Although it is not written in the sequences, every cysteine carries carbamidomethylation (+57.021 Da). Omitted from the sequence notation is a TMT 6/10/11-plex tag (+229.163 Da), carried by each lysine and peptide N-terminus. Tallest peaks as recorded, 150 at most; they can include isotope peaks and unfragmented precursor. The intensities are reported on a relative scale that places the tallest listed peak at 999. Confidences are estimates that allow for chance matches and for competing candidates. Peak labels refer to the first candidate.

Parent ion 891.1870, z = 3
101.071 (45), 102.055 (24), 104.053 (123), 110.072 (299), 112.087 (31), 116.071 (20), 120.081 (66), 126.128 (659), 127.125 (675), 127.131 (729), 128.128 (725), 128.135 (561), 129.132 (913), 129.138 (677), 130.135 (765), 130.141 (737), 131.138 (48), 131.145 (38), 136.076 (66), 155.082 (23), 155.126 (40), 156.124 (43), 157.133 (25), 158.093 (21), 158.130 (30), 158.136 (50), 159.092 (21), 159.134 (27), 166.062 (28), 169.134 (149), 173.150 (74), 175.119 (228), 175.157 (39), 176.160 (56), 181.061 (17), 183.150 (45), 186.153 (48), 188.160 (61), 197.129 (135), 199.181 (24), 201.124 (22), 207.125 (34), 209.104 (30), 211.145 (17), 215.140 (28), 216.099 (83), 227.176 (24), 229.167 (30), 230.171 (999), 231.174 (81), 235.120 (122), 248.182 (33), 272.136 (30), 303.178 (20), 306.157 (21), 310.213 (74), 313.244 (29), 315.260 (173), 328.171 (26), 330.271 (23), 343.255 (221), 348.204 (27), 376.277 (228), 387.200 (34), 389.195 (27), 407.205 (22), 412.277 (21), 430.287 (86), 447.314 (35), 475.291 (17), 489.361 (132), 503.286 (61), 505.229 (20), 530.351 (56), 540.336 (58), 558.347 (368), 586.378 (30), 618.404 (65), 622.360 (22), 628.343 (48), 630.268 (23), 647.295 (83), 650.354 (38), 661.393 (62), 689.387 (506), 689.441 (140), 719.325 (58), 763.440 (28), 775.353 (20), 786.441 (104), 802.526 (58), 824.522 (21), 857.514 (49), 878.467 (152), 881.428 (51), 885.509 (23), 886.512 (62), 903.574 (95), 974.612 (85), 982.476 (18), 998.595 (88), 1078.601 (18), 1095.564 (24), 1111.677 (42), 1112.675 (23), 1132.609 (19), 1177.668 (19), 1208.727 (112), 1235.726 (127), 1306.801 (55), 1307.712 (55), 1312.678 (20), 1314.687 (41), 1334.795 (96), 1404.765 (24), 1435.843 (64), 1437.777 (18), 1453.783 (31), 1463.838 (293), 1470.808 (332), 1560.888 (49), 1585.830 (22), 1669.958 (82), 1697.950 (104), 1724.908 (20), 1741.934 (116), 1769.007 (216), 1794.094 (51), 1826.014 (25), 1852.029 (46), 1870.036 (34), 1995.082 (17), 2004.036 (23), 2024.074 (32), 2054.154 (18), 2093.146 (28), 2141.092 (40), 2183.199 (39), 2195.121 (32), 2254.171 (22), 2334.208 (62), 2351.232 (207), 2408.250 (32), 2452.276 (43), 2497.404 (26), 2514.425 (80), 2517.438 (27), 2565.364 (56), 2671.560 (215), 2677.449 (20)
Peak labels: 376.277: y1, 489.361: y2, 618.404: y3, 689.441: y4, 802.526: y5, 903.574: y6, 974.612: y7, 1111.677: y8, 1208.727: y9, 1794.094: y12, 343.255: b1, 503.286: b2, 650.354: b3, 763.440: b4, 878.467: b5, 1235.726: b6, 1334.795: b7, 1463.838: b8, 1560.888: b9, 1697.950: b10, 1870.036: b12, 2054.154: b14, 2183.199: b15, 1852.029: b12-H2O, 315.260: a1, 475.291: a2, 622.360: a3, 1306.801: a7, 1435.843: a8, 1669.958: a10, 885.509: precursor-NH3^3+, 2671.560: precursor, 306.157: internal-PHA, 407.205: internal-PHAT, 586.378: internal-LDK, 102.055: imm. E, 110.072: imm. H, 120.081: imm. F, 230.171: cleaved tag, 126.128: reporter, 127.125: reporter, 127.131: reporter, 128.128: reporter, 128.135: reporter, 129.132: reporter, 129.138: reporter, 130.135: reporter, 130.141: reporter, 131.138: reporter, 131.145: reporter, 231.174: cleaved tag iso1, 1112.675: y8 iso1
Proposed peptide: LCFLDKVEPHATIAEIK, confident
PTMs: only the fixed ones | Matched intensity: 66% | Cleavages seen: 16 of 16 | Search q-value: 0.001 | Protein: Very-long-chain enoyl-CoA reductase (TECR, Q9NZ01) | Protein positions: 17-33 | Neutral mass: 2670.539 Da

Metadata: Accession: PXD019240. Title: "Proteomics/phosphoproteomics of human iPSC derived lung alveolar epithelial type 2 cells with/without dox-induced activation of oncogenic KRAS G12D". The sample analysed here came from Homo sapiens. Sample conditions: strain: iPSC line with NKX2-1 GFP and SFTPC tdTomato reporters; material: iPSC-derived alveolar epithelial type 2 cells; genotype: doxycycline-inducible KRAS G12D in AAVS1; extract: whole proteome; tmt mix: doxycycline vs vehicle. Enzymatic digestion was performed using trypsin. These spectra were measured on Q Exactive HF-X. Peaks come from MaxQuant's processed lists, in which most multiply charged fragments are given as 1+.